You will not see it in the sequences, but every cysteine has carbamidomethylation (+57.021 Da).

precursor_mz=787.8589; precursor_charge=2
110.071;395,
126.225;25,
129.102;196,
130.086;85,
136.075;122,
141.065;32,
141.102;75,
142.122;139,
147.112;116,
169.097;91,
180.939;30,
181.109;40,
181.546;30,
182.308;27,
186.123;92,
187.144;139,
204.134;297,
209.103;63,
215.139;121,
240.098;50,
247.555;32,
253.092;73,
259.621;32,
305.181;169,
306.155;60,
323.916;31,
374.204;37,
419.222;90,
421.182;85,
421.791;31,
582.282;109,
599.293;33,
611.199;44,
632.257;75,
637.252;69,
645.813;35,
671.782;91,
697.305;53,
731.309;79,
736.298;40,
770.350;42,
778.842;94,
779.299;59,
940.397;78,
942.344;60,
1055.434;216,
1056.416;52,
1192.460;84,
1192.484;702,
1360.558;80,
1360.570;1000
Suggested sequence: ITPAHDENDYNTGK, probability 99%
Calculated monoisotopic mass: 1573.7009 Da | Precursor mass error: +1.5 ppm | Intensity explained: 81% | Bond coverage: 12 of 13 | Source protein: Valine--tRNA ligase, mitochondrial (DASC09_010410, A0AAV5QGC9) | Position in protein: 425-438 | Precursor neutral mass: 1573.703 Da | Residues the ladder does not order: E7-N8
Annotated peaks:
110.071;395 (immonium H),
126.225;25 (n/a),
129.102;196 (y1-H2O),
130.086;85 (y1-NH3),
136.075;122 (immonium Y),
141.065;32 (n/a),
141.102;75 (int(PA-CO)),
142.122;139 (n/a),
147.112;116 (y1),
169.097;91 (int(PA)),
180.939;30 (n/a),
181.109;40 (int(AH-CO)),
181.546;30 (n/a),
182.308;27 (n/a),
186.123;92 (y2-H2O),
187.144;139 (a2),
204.134;297 (y2),
209.103;63 (int(AH)),
215.139;121 (b2),
240.098;50 (n/a),
247.555;32 (n/a),
253.092;73 (int(HD)),
259.621;32 (n/a),
305.181;169 (y3),
306.155;60 (int(PAH)),
323.916;31 (n/a),
374.204;37 (n/a),
419.222;90 (y4),
421.182;85 (int(PAHD)),
421.791;31 (n/a),
582.282;109 (y5),
599.293;33 (n/a),
611.199;44 (n/a),
632.257;75 (y11++),
637.252;69 (n/a),
645.813;35 (n/a),
671.782;91 (y12-H2O++),
697.305;53 (y6),
731.309;79 (y13++),
736.298;40 (n/a),
770.350;42 (n/a),
778.842;94 (parent-H2O++),
779.299;59 (n/a),
940.397;78 (y8),
942.344;60 (n/a),
1055.434;216 (y9),
1056.416;52 (n/a),
1192.460;84 (n/a),
1192.484;702 (y10),
1360.558;80 (n/a),
1360.570;1000 (y12)

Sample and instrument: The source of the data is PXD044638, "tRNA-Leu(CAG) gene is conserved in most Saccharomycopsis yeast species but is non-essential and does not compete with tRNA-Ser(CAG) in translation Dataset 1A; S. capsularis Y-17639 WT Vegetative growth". Origin (species): Saccharomycopsis capsularis. Digested with trypsin. Data were collected on Q Exactive. The peak lists were processed by MaxQuant, which moves fragments of known charge to their 1+ m/z.